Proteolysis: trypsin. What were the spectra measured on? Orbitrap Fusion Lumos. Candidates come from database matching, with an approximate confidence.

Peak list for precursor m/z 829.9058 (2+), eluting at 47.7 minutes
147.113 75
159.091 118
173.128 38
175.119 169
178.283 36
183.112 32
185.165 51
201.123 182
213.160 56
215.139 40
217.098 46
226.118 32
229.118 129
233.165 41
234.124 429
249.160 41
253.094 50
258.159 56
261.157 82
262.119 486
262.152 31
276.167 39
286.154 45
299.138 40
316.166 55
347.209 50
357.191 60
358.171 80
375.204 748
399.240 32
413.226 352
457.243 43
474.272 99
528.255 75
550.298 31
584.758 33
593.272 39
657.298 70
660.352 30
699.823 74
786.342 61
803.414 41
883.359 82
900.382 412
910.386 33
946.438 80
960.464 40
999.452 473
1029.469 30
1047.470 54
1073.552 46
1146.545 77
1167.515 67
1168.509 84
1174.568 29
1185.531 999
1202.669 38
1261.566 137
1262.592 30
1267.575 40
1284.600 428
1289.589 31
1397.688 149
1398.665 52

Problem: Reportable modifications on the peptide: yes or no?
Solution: Nope.

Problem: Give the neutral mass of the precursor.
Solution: Evaluating 2 × (m/z − 1.00728) gives 1657.797 Da.

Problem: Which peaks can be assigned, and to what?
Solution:
159.091  immonium W
175.119  y1+
185.165  internal LV-CO
213.160  internal LV
234.124  a2+
253.094  internal DH
258.159  y2-H2O+
262.119  b2+
276.167  y2+
286.154  internal VW
347.209  a3+
357.191  b3-H2O+
375.204  b3+
399.240  internal LVW
413.226  y3+
457.243  b4-NH3+
474.272  b4+
528.255  y4+
584.758  y9-NH3++
593.272  y9++
657.298  y5+
660.352  b5+
786.342  y6+
883.359  y7-NH3+
900.382  y7+
999.452  y8+
1167.515  y9-H2O+
1168.509  y9-NH3+
1185.531  y9+
1267.575  y10-NH3+
1284.600  y10+
1397.688  y11+

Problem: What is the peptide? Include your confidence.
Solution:
1. NFLVWVNEEDHTR - 99%

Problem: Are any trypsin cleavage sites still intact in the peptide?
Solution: None were missed.